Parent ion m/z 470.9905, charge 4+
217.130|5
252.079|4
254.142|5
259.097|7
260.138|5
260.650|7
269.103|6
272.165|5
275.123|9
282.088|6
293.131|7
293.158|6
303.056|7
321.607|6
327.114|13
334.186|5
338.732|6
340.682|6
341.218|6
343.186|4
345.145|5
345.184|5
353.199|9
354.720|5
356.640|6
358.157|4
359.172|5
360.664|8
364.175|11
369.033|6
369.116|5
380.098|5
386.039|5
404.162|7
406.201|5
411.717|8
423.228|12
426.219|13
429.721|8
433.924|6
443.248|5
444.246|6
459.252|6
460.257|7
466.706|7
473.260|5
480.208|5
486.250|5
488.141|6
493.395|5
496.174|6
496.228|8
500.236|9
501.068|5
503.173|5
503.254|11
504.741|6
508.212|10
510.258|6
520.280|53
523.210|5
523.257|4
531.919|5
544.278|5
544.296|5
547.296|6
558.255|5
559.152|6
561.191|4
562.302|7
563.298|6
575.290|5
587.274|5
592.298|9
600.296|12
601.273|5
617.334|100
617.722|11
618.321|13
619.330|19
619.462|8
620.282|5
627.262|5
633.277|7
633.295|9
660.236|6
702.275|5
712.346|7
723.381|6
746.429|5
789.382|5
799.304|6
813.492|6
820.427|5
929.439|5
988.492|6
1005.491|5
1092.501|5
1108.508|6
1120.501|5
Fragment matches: 423.228 -> y3, 520.280 -> y4, 260.650 -> y4(2+), 617.334 -> y5, 272.165 -> b3, 510.258 -> b5, 1005.491 -> b9, 503.254 -> b9(2+), 406.201 -> y3-NH3, 359.172 -> int. MIN, 496.228 -> int. HMIN
Sequences that fit:
- GTLTHHMINMKPPFTR, probability 90%
PTMs: none; Theoretical neutral mass: 1879.9549 Da; Mass error: -11.7 ppm; Share of listed intensity explained: 27%; Cleavages seen: 6 of 15; Precursor neutral mass: 1879.933 Da

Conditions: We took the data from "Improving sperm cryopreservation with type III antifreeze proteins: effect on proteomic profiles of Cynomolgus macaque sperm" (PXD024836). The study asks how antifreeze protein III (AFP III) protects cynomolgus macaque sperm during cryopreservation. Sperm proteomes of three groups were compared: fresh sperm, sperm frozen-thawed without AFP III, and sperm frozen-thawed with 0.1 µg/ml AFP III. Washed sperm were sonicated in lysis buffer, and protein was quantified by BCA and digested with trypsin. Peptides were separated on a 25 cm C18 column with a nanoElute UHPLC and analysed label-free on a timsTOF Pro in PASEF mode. The sample: organism: Macaca fascicularis; material: sperm. Peptides were generated by digestion with trypsin. Instrument for these spectra: timsTOF Pro.